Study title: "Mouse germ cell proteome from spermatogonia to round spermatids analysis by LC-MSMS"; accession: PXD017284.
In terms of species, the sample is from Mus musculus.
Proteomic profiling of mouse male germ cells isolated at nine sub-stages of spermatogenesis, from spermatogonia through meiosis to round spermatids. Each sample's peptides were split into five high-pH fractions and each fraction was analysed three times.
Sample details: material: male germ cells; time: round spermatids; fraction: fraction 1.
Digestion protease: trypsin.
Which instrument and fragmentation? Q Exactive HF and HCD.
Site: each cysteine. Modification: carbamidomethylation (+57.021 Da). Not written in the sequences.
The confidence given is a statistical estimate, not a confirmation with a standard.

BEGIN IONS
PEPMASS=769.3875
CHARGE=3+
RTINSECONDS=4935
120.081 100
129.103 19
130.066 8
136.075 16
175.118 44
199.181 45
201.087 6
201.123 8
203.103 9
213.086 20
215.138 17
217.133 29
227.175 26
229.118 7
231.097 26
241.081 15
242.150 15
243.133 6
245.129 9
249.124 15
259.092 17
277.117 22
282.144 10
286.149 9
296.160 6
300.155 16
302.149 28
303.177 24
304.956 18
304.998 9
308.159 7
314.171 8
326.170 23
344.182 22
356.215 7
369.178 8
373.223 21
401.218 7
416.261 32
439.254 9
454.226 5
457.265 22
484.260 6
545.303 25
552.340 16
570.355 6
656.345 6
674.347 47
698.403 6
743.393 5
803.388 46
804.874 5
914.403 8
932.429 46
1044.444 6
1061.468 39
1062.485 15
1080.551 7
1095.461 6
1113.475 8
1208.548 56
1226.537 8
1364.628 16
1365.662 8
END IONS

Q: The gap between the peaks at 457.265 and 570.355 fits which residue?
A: Gap: 113.090 | Match: leucine or isoleucine (L/I) | Residue mass: 113.084

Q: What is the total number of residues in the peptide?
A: 19 residues.

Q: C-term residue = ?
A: The residue is arginine (R).

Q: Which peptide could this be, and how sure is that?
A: LIETLQPFGVFEEEEELQR
Match confidence: secure, 99%

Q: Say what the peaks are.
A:
175.118  y1
303.177  y2
416.261  y3
545.303  y4
674.347  y5
803.388  y6
932.429  y7
1061.468  y8
1208.548  y9
1364.628  y11
804.874  y13++
227.175  b2
356.215  b3
457.265  b4
570.355  b5
698.403  b6
286.149  y2-NH3
1044.444  y8-NH3
439.254  b4-H2O
552.340  b5-H2O
199.181  a2
203.103  int(ET-CO)
213.086  int(ET-H2O)
215.138  int(TL)
217.133  int(PF-CO)
231.097  int(ET)
241.081  int(EE-H2O)
242.150  int(LQ)
243.133  int(IE)
245.129  int(PF)
249.124  int(FE-CO)
259.092  int(EE)
277.117  int(FE)
302.149  int(PFG)
326.170  int(IET-H2O)
344.182  int(IET)
401.218  int(PFGV)
120.081  immonium F

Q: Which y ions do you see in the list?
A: y1, y2, y3, y4, y5, y6, y7, y8, y9, y11 and y13.

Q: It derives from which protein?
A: Poly(A) polymerase beta (Papolb, Q9WVP6), residues 43 to 61.

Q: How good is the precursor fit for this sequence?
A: m/z (calc) = 769.3899; error = -3.1 ppm.